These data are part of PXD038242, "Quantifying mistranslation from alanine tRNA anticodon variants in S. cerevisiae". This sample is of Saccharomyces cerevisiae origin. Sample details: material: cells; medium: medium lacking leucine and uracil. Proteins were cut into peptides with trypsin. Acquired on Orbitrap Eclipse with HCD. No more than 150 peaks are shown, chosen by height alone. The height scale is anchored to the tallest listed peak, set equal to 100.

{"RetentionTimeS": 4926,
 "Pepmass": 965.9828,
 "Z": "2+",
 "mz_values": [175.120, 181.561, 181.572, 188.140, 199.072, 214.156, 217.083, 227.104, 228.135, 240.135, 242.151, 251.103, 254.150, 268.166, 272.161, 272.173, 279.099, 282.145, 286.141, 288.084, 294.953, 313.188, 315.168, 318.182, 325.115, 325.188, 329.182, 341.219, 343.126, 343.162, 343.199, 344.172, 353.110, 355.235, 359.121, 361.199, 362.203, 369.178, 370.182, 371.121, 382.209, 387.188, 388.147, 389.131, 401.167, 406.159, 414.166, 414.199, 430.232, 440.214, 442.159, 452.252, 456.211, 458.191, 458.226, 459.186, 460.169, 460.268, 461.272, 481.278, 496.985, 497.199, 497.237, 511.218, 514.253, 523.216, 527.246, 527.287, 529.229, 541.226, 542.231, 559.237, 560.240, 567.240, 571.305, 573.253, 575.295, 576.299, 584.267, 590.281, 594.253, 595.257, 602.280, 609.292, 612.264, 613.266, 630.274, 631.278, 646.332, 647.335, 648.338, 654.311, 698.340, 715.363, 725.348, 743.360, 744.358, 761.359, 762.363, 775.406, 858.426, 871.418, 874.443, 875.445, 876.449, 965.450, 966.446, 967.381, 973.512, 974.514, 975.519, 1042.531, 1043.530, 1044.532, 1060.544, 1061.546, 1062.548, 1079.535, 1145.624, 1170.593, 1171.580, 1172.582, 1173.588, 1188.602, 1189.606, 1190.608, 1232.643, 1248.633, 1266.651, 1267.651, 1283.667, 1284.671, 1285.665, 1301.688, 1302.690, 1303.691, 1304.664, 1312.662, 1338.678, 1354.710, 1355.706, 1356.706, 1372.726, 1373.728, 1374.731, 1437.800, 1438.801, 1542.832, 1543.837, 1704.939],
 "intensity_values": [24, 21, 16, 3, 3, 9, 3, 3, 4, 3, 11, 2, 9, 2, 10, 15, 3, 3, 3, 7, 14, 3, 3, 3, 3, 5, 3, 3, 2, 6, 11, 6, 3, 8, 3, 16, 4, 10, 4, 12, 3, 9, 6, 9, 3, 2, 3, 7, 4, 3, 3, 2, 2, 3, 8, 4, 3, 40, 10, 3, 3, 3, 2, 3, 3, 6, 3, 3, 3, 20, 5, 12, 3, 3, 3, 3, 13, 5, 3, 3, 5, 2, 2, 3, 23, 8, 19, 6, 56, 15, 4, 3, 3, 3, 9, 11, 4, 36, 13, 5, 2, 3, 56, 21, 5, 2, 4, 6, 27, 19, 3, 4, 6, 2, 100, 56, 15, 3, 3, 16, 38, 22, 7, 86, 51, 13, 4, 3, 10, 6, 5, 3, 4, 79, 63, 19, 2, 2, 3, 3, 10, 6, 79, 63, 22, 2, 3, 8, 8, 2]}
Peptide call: GDDTK(ac)ALQSVLDADVWR
Probability: 99%
Formula: C83H131N23O30 | Calculated mass: 1929.9432 Da | Precursor error: +4.1 ppm | Share of listed intensity explained: 83% | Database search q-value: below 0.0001 | Species: Saccharomyces cerevisiae
Identified fragments: 175.120 = y1 | 199.072 = DT-H2O internal | 214.156 = K(ac)A-CO internal | 217.083 = DT internal | 242.151 = K(ac)A internal | 254.150 = TK(ac)-H2O internal | 272.161 = TK(ac) internal | 286.141 = ADV internal | 288.084 = b3 | 313.188 = ALQ internal | 315.168 = QSV internal | 325.188 = TK(ac)A-H2O internal | 329.182 = LQS internal | 343.199 = TK(ac)A internal | 344.172 = y2-NH3 | 355.235 = K(ac)AL internal | 361.199 = y2 | 362.203 = y2 isotope | 369.178 = DTK(ac)-H2O internal | 370.182 = DTK(ac)-H2O internal isotope | 371.121 = b4-H2O | 387.188 = DTK(ac) internal | 389.131 = b4 | 401.167 = DADV internal | 458.226 = DTK(ac)A internal | 460.268 = y3 | 461.272 = y3 isotope | 541.226 = b5-H2O | 542.231 = b5-H2O isotope | 559.237 = b5 | 560.240 = b5 isotope | 575.295 = y4 | 576.299 = y4 isotope | 602.280 = a6 | 612.264 = b6-H2O | 613.266 = b6-H2O isotope | 630.274 = b6 | 631.278 = b6 isotope | 646.332 = y5 | 647.335 = y5 isotope | 648.338 = y5 2nd isotope | 715.363 = a7 | 725.348 = b7-H2O | 743.360 = b7 | 744.358 = b7 isotope | 761.359 = y6 | 762.363 = y6 isotope | 871.418 = b8 | 874.443 = y7 | 875.445 = y7 isotope | 876.449 = y7 2nd isotope | 973.512 = y8 | 974.514 = y8 isotope | 975.519 = y8 2nd isotope | 1042.531 = y9-H2O | 1043.530 = y9-H2O isotope | 1044.532 = y9-H2O 2nd isotope | 1060.544 = y9 | 1061.546 = y9 isotope | 1062.548 = y9 2nd isotope | 1170.593 = b11 | 1171.580 = y10-NH3 | 1172.582 = y10-NH3 isotope | 1173.588 = y10-NH3 2nd isotope | 1188.602 = y10 | 1189.606 = y10 isotope | 1190.608 = y10 2nd isotope | 1283.667 = y11-H2O | 1284.671 = y11-H2O isotope | 1285.665 = y11-H2O 2nd isotope | 1301.688 = y11 | 1302.690 = y11 isotope | 1303.691 = y11 2nd isotope | 1354.710 = y12-H2O | 1355.706 = y12-NH3 | 1356.706 = y12-NH3 isotope | 1372.726 = y12 | 1373.728 = y12 isotope | 1374.731 = y12 2nd isotope | 1542.832 = y13 | 1543.837 = y13 isotope